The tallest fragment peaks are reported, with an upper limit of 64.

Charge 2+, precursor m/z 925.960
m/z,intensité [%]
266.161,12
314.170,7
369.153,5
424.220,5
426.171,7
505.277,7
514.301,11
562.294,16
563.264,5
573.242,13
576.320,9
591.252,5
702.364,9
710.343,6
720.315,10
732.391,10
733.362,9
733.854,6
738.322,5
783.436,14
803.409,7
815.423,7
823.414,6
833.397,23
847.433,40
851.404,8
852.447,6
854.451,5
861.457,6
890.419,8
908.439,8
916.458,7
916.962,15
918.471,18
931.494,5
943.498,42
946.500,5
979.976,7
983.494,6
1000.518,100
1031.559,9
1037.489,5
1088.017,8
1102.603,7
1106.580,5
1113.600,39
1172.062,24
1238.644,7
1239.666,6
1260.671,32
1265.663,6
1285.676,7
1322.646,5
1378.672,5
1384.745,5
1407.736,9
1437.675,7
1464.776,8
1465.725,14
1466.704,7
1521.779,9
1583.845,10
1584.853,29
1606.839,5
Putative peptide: GSGGAGGFFLGPNGLGTSAAR [99%]
Formula: C80H123N25O26 | Calculated mass: 1849.9071 Da | Share of listed intensity explained: 48% | Cleavages seen: 9 of 20 | Measured neutral mass: 1849.905 Da
What each peak is: 369.153 b6-H2O, 426.171 b7-H2O, 505.277 y5, 562.294 y6, 573.242 b8-H2O, 591.252 b8, 720.315 b9-H2O, 738.322 b9, 823.414 a10, 833.397 b10-H2O, 851.404 b10, 890.419 b11-H2O, 916.962 p-H2O^2, 943.498 y10, 983.494 y11-NH3, 1000.518 y11, 1113.600 y12, 1260.671 y13, 1407.736 y14, 1464.776 y15, 1521.779 y16
Apparently also in the isolation window: KYNVAPVSSPIEVQYAIAPGTAM[Oxidation]VQK (3+, m/z 926.49): 847.433 y8, 918.471 y9, 946.500 b9, 1031.559 y10, 1265.663 y12, 1285.676 b12, 1384.745 b13

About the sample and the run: The origin of the sample is Myxococcus xanthus. Sample details: material: cells; treatment: biotin 100 µM and cephalexin 35 µg/ml; time: 4 h; medium: 1% CTT liquid medium; extract: streptavidin enrichment of biotinylated proteins, on-bead tryptic digest. Proteins were proteolysed with trypsin. Measured on Orbitrap Exploris 480 (HCD).